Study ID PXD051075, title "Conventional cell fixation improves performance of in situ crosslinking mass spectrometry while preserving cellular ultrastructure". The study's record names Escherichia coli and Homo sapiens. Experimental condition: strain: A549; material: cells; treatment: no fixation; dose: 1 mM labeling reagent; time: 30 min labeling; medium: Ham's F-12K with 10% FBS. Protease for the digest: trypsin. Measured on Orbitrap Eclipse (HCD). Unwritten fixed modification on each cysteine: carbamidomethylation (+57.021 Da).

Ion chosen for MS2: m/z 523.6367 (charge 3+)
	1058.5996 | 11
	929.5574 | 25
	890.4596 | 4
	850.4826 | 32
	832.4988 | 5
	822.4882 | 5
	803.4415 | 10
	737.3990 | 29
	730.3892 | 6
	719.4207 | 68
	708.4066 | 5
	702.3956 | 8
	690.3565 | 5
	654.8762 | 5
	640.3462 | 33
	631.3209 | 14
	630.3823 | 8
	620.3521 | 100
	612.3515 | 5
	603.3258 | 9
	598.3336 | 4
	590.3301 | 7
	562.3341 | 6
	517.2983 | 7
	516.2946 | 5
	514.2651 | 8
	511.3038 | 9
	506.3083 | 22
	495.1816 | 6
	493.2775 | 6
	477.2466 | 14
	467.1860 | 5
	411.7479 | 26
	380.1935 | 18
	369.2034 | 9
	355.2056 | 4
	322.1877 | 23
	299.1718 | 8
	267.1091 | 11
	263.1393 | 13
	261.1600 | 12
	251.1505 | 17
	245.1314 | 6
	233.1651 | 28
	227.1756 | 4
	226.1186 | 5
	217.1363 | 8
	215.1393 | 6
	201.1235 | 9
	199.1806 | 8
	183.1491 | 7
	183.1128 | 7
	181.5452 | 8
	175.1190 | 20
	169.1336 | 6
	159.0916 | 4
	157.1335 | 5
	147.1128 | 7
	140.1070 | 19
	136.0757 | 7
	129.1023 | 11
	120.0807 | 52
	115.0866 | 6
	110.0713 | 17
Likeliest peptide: FLLHEPIVNK(+56.03)FR (fairly confident)
Mods: propionylation on K10; Chemical formula: C76H117N19O17; Monoisotopic mass: 1567.8875 Da; Bond coverage: 10 of 11; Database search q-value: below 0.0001; Protein: Pescadillo homolog (PES1, O00541); Protein's organism: Homo sapiens; Observed mass: 1567.888 Da
Peak annotations:
	1058.5996 | 11 y8
	929.5574 | 25 y7
	890.4596 | 4 ?
	850.4826 | 32 b7
	832.4988 | 5 y6
	822.4882 | 5 a7
	803.4415 | 10 ?
	737.3990 | 29 b6
	730.3892 | 6 ?
	719.4207 | 68 y5
	708.4066 | 5 ?
	702.3956 | 8 y5-NH3
	690.3565 | 5 ?
	654.8762 | 5 y10^2
	640.3462 | 33 b5
	631.3209 | 14 ?
	630.3823 | 8 ?
	620.3521 | 100 y4
	612.3515 | 5 a5
	603.3258 | 9 y4-NH3
	598.3336 | 4 y9^2
	590.3301 | 7 ?
	562.3341 | 6 ?
	517.2983 | 7 ?
	516.2946 | 5 ?
	514.2651 | 8 ?
	511.3038 | 9 b4
	506.3083 | 22 y3
	495.1816 | 6 ?
	493.2775 | 6 internal LLHE
	477.2466 | 14 internal LHEP
	467.1860 | 5 ?
	411.7479 | 26 ?
	380.1935 | 18 internal LHE
	369.2034 | 9 b6^2
	355.2056 | 4 ?
	322.1877 | 23 y2
	299.1718 | 8 internal NK(+56.03)
	267.1091 | 11 internal HE
	263.1393 | 13 ?
	261.1600 | 12 b2
	251.1505 | 17 internal LH
	245.1314 | 6 ?
	233.1651 | 28 a2
	227.1756 | 4 internal LL
	226.1186 | 5 ?
	217.1363 | 8 ?
	215.1393 | 6 ?
	201.1235 | 9 ?
	199.1806 | 8 internal LL-CO
	183.1491 | 7 ?
	183.1128 | 7 ?
	181.5452 | 8 ?
	175.1190 | 20 y1
	169.1336 | 6 ?
	159.0916 | 4 ?
	157.1335 | 5 ?
	147.1128 | 7 ?
	140.1070 | 19 ?
	136.0757 | 7 ?
	129.1023 | 11 ?
	120.0807 | 52 F immonium
	115.0866 | 6 ?
	110.0713 | 17 H immonium